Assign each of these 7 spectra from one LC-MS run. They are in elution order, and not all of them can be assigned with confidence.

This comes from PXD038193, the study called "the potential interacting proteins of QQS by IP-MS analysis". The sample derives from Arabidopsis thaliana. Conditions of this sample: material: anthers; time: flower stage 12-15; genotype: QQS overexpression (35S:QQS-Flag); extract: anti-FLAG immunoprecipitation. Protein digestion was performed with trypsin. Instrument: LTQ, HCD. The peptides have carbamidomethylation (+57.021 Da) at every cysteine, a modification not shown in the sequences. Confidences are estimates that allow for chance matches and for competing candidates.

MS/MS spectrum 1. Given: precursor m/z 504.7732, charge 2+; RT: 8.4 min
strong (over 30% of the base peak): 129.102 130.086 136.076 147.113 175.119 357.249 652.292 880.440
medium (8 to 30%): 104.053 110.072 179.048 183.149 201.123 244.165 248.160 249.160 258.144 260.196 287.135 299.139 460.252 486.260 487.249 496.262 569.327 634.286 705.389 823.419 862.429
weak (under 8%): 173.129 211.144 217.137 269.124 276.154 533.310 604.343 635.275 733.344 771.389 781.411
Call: KGSESYPIK (confident, 99%)
Fragment assignments: 129.102 = y1-H2O, 147.113 = y1, 652.292 = b6, 130.086 = y1-NH3, 136.076 = immonium Y, 880.440 = y8, 357.249 = y3, 496.262 = p-NH3++, 260.196 = y2, 862.429 = b8, 183.149 = PI-CO internal, 823.419 = y7, 634.286 = b6-H2O, 211.144 = PI internal

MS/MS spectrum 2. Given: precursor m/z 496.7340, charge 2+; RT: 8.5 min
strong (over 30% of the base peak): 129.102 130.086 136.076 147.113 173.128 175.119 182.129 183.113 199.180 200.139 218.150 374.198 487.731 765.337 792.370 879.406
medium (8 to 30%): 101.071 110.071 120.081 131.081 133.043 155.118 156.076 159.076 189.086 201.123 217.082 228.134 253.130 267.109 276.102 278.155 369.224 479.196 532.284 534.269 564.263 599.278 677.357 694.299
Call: QVACNCLK (confident, 99%)
Fragment assignments: 147.113 = y1, 129.102 = y1-H2O, 765.337 = y6, 487.731 = p-H2O++, 200.139 = a2, 130.086 = y1-NH3, 534.269 = y4, 694.299 = y5, 133.043 = immonium C(cam), 228.134 = b2, 101.071 = a1

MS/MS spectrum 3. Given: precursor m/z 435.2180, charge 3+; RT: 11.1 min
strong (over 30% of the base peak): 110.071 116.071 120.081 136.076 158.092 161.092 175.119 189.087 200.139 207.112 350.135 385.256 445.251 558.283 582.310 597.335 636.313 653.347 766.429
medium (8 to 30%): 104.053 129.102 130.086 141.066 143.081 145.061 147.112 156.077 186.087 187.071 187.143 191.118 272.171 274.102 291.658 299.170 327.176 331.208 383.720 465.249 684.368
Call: TSGEYLAHNGVR (confident, 99%)
Fragment assignments: 136.076 = immonium Y, 653.347 = y6, 161.092 = a2, 175.119 = y1, 582.310 = y5, 110.071 = immonium H, 445.251 = y4, 766.429 = y7, 189.087 = b2, 158.092 = y1-NH3, 558.283 = y10++, 636.313 = y6-NH3, 350.135 = GEY internal, 465.249 = y8++, 291.658 = y5++, 274.102 = SGE internal, 327.176 = y6++, 187.071 = GE internal, 145.061 = SG internal, 383.720 = y7++, 331.208 = y3

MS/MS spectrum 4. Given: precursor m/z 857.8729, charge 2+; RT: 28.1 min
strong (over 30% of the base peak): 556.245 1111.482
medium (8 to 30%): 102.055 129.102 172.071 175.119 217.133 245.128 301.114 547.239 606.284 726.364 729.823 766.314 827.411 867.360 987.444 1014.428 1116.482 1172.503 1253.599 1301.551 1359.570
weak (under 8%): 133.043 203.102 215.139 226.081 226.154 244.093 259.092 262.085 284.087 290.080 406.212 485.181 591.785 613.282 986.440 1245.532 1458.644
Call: GNEIEGECSGYLCVK (probable, 90%)
Fragment assignments: 301.114 = b3, 129.102 = y1-H2O, 102.055 = immonium E, 1172.503 = y10, 172.071 = b2, 1301.551 = y11, 133.043 = immonium C(cam), 406.212 = y3, 284.087 = b3-NH3, 986.440 = y8

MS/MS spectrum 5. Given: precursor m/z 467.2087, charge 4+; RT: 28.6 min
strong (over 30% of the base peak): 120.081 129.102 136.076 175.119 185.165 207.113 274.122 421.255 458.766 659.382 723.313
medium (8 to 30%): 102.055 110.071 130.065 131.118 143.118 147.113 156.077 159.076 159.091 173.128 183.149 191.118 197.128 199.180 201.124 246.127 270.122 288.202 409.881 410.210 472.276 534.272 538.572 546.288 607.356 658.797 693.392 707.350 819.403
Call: SFEWGEDKESHDMLR (probable, 90%)
Fragment assignments: 120.081 = immonium F, 207.113 = a2, 175.119 = y1, 159.091 = immonium W, 110.071 = immonium H, 658.797 = y11++, 102.055 = immonium E, 534.272 = y4, 288.202 = y2

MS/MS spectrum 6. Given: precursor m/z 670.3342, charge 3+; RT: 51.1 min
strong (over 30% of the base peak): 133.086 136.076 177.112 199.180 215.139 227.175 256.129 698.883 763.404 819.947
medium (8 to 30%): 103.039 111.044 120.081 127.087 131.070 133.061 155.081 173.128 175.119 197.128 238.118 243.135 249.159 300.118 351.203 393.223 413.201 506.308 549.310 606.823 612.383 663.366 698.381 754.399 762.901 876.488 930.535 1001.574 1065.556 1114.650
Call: EIPSDIVYEDENVLAFR (probable, 90%)
Fragment assignments: 136.076 = immonium Y, 215.139 = a2, 120.081 = immonium F, 506.308 = y4, 300.118 = PSD internal, 175.119 = y1, 393.223 = y3, 243.135 = b2, 413.201 = IPSD internal, 754.399 = b7

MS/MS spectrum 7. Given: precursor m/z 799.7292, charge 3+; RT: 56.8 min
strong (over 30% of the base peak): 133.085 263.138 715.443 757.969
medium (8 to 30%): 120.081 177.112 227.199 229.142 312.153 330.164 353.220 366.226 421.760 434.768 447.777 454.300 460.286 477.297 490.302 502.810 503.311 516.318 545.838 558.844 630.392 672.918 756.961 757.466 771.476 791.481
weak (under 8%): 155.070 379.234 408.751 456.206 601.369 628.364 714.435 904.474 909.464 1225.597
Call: (ac)-SSISGLVEDEISSFFESSPPLK (possible, 60%)
Fragment assignments: 454.300 = y4, 120.081 = immonium F, 312.153 = b3-H2O, 330.164 = b3, 456.206 = b5-H2O, 904.474 = y8, 1225.597 = y11, 628.364 = y6